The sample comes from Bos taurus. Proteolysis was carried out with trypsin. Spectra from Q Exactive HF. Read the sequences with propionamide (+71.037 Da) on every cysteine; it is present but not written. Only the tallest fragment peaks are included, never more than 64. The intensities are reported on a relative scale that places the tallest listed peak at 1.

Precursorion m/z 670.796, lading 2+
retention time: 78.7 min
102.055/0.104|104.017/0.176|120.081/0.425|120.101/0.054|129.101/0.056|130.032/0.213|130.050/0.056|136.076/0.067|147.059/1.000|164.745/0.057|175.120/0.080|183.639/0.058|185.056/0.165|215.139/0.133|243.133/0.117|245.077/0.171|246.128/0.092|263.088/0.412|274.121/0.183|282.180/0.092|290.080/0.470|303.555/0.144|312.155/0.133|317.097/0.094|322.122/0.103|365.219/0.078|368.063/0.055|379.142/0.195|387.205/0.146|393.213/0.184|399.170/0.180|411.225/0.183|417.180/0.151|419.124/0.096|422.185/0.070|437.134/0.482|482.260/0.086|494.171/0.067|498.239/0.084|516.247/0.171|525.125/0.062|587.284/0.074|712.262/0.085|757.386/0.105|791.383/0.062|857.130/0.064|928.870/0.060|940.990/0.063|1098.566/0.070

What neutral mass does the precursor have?
Taking the proton mass 1.00728 off the m/z and then multiplying by 2 gives 1339.577 Da.

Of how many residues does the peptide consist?
The peptide is 11 residues long.

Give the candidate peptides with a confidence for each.
EICVLAGFCDE
Posterior probability: 99%

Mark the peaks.
102.055 is a1, 120.081 is immonium F, 130.050 is y1-H2O, 215.139 is a2, 243.133 is b2, 245.077 is y2-H2O, 263.088 is y2, 379.142 is GFC internal, 387.205 is ICV internal, 399.170 is b3-H2O, 417.180 is b3, 419.124 is y3-H2O, 437.134 is y3, 494.171 is GFCD internal, 498.239 is b4-H2O, 516.247 is b4, 712.262 is y6, 757.386 is b7

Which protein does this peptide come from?
Prosaposin (PSAP, P26779), residues 264 to 274.

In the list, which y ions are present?
y2, y3 and y6.

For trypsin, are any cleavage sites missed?
Zero.